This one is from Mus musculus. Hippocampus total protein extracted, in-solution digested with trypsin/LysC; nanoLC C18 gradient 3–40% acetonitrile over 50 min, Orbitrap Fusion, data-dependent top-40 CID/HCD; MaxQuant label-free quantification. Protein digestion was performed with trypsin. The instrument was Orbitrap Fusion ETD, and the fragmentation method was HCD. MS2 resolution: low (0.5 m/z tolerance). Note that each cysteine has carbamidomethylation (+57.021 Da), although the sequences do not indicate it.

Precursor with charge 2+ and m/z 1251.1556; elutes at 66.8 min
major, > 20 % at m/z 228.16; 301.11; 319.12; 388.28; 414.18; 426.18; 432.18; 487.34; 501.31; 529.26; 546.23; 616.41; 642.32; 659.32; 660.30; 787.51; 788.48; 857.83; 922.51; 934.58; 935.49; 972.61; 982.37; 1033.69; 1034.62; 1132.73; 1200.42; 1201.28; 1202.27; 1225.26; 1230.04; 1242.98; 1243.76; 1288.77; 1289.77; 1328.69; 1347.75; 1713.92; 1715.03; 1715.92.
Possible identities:
  (carb)-GMSLNLEPDNVGVVVFGNDKLIK - 0.90
Mods: carbamylation on the N-terminus
Molecular formula: C110H181N29O35S
Calculated monoisotopic mass: 2500.2996 Da
Error: -1.2 ppm
Matched intensity: 62%
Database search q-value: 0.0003
Neutral mass: 2500.297 Da
Stretches of unproven order: G1-S3, P8-V11, G12-V13, G17-N18, K20-K23
Annotated peaks: {"501.31": "y4", "616.41": "y5", "787.51": "y7", "934.58": "y8", "1033.69": "y9", "1132.73": "y10", "1288.77": "y12", "1713.92": "y16", "857.83": "y16(2+)", "319.12": "b3", "432.18": "b4", "546.23": "b5", "659.32": "b6", "301.11": "b3-H2O", "414.18": "b4-H2O", "529.26": "b5-NH3", "642.32": "b6-NH3", "982.37": "b9-H2O", "1242.98": "p-NH3(2+)", "660.30": "b6+i", "935.49": "y8+i", "1289.77": "y12+i"}